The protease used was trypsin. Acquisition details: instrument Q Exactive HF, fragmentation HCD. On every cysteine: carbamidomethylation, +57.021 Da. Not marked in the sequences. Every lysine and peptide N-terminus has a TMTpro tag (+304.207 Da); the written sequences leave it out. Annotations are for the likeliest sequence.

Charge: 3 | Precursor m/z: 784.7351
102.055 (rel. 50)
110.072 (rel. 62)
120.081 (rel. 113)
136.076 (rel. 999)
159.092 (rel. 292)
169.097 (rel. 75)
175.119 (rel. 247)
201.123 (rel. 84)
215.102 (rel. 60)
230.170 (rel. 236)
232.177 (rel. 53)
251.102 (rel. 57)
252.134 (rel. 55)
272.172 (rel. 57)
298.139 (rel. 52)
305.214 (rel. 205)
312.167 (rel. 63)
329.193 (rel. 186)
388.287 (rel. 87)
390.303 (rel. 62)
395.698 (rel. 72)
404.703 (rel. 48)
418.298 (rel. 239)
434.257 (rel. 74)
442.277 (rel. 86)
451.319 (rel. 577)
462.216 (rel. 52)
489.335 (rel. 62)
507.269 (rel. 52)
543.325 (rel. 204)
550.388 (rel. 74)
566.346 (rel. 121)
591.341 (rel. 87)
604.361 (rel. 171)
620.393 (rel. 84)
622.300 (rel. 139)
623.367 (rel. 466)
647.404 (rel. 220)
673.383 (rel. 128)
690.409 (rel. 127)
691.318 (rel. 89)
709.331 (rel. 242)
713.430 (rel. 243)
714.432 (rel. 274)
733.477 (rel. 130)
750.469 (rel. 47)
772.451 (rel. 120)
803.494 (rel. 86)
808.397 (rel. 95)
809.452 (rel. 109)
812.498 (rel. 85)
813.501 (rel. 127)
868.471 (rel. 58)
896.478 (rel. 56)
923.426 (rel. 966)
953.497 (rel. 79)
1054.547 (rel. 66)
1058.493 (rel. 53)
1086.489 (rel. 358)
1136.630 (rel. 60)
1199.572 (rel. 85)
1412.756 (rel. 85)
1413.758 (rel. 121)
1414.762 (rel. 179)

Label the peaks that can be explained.
y1+ at 451.32; y2+ at 566.35; y3+ at 623.37; y4+ at 809.45; y5+ at 896.48; y6+ at 953.50; y7+ at 1054.55; b2+ at 507.27; b3+ at 622.30; b4+ at 709.33; b5+ at 808.40; b6+ at 923.43; b7+ at 1086.49; b8+ at 1199.57; b4-H2O+ at 691.32; a7+ at 1058.49; internal VT at 201.12; internal VD at 215.10; imm Y at 136.08; imm W at 159.09; whole tag at 305.21

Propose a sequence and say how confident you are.
- SDDSVDYIVTGSWGDK	99%

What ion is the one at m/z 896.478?
Assignment for m/z 896.478: y5+, i.e. the last 5 residues (SWGDK), charge 1+.